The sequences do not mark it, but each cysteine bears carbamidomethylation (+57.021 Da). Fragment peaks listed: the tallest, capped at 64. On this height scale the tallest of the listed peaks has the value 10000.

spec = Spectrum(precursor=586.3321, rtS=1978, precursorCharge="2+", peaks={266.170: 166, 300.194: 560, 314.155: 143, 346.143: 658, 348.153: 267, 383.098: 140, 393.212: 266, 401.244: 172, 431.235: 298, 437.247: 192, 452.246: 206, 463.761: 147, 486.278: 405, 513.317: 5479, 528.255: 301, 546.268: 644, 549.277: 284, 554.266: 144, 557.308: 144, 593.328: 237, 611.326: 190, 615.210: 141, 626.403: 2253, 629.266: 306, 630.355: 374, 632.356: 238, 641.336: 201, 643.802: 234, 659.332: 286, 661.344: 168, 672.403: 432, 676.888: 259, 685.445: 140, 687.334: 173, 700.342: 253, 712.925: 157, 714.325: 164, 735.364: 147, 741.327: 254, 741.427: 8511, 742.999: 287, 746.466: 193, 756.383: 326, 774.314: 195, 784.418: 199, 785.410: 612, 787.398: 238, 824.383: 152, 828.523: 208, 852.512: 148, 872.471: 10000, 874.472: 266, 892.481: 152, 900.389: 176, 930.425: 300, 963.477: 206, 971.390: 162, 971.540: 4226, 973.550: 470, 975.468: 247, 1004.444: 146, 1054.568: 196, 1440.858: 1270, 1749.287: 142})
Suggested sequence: SLVMDIPQLR
P(correct): 99%
PTMs: none | Calculated mass: 1170.6431 Da | Mass error: +5.6 ppm | Intensity explained: 73% | Bonds covered: 5 of 9 | Residues the ladder does not order: S1-L2, P7-R10
Annotation: 513.317 y4; 626.403 y5; 741.427 y6; 872.471 y7; 971.540 y8; 486.278 y8++; 300.194 b3; 431.235 b4; 546.268 b5; 528.255 b5-H2O; 641.336 b6-H2O; 346.143 int VMD

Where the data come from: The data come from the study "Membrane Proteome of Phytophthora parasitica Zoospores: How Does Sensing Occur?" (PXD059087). The sample analysed here came from Phytophthora nicotianae. Sample details: material: zoospore cell body membrane fraction; time: zoospore stage; medium: V8 liquid medium, then 2% water agar for 7 days, zoospores released in water; extract: membrane-enriched (Mem-PER), SDS-PAGE gel band in-gel tryptic digest. Cleaved with trypsin. Analysis was carried out on timsTOF Pro.